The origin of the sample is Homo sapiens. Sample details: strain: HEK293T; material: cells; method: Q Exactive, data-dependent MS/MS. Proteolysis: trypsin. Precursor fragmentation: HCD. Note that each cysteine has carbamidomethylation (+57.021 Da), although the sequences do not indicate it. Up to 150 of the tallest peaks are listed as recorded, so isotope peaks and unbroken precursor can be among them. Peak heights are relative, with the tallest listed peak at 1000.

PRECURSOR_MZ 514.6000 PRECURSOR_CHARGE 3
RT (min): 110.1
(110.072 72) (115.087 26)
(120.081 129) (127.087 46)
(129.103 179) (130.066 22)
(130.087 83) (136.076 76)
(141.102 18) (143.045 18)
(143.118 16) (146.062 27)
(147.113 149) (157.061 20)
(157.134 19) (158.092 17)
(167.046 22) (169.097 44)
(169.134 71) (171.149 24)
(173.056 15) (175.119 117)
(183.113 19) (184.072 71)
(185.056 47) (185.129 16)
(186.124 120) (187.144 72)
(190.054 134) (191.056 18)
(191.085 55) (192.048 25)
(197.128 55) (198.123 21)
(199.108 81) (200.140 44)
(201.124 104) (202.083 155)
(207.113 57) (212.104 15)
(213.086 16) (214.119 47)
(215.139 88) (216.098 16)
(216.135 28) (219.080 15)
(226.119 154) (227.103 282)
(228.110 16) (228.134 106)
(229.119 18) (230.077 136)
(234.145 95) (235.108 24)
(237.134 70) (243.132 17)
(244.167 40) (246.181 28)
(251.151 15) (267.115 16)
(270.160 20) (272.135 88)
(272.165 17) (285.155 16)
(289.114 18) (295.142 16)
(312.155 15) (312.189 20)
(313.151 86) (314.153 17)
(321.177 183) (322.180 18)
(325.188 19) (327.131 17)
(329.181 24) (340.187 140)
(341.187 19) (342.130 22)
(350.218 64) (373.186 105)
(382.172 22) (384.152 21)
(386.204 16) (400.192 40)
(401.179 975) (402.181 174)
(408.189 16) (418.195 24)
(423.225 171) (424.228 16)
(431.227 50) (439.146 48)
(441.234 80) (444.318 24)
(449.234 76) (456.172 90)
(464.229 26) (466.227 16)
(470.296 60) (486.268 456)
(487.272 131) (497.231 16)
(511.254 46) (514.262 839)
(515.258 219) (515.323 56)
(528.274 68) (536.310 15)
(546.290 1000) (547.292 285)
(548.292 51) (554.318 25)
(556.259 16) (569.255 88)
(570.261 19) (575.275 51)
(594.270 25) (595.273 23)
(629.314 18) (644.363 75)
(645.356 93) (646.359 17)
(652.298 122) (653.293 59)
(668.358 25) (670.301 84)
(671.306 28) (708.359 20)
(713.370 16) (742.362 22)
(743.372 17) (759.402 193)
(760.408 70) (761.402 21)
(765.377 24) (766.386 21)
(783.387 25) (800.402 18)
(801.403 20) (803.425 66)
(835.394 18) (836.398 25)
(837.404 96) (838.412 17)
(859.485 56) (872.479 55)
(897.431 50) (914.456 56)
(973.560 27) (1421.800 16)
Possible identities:
1. NDPEITINVPQSSK: confident, 99%
Precursor error: +3.2 ppm | Intensity explained: 36% | Cleavages seen: 12 of 13 | Source protein: Origin recognition complex subunit 2 (ORC2, Q13416) | Location: 127-140
Annotation: y1 (147.113), y2 (234.145), y3 (321.177), y4 (449.234), y5 (546.290), y6 (645.356), y7 (759.402), y8 (872.479), b2 (230.077), b3 (327.131), b4 (456.172), b5 (569.255), b6 (670.301), b7 (783.387), b8 (897.431), y1-H2O (129.103), y1-NH3 (130.087), y2-H2O (216.135), y4-H2O (431.227), y5-H2O (528.274), b4-NH3 (439.146), b6-H2O (652.298), b7-H2O (765.377), a2 (202.083), int. PQS-H2O (295.142), int. PQS (313.151), int. VPQ (325.188), int. TIN (329.181), int. PEI (340.187), int. DPE (342.130), int. PEIT (441.234), int. PEITI (554.318), int. PEITIN (668.358), int. PQS iso1 (314.153), y3 iso1 (322.180), y5 iso1 (547.292), y5 iso2 (548.292), b5 iso1 (570.261), y6 iso1 (646.359), b6 iso1 (671.306), y7 iso1 (760.408), b7-H2O iso1 (766.386)